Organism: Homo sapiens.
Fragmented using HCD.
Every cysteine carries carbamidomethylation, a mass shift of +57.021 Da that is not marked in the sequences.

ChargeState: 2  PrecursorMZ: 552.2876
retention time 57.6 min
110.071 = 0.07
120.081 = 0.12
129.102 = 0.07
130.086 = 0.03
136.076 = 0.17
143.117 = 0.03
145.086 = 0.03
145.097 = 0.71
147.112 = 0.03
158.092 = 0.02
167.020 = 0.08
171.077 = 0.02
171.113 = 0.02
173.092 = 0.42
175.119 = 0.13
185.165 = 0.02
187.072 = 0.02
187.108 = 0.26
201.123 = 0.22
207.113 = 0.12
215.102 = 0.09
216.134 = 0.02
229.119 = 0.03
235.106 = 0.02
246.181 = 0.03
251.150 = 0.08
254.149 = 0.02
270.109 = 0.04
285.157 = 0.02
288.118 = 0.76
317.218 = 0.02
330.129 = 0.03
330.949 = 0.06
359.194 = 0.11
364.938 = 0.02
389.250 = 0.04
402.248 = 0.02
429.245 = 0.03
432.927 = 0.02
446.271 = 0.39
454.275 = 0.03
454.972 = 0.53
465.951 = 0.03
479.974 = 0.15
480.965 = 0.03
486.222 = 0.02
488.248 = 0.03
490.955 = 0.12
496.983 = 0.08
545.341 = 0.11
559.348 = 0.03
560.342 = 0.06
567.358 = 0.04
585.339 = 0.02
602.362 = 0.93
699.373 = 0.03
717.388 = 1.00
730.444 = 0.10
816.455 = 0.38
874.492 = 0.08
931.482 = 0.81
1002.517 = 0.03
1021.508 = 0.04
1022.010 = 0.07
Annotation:
m/z 145.097: a2
m/z 158.092: y1-NH3
m/z 173.092: b2
m/z 175.119: y1
m/z 187.072: int(AD)
m/z 187.108: int(DV-CO)
m/z 215.102: int(DV)
m/z 270.109: b3-H2O
m/z 288.118: b3
m/z 330.129: int(DVD)
m/z 359.194: y7 2+
m/z 389.250: y3
m/z 429.245: y4-NH3
m/z 446.271: y4
m/z 545.341: y5
m/z 585.339: y6-NH3
m/z 602.362: y6
m/z 699.373: y7-H2O
m/z 717.388: y7
m/z 816.455: y8
m/z 931.482: y9
m/z 1002.517: y10
Sequence: TADVDGVGTLR (prob. 99%)
Formula: C45H78N14O18; Matched intensity: 69%; Bonds covered: 9 of 10; Protein's organism: Homo sapiens; Neutral mass: 1102.561 Da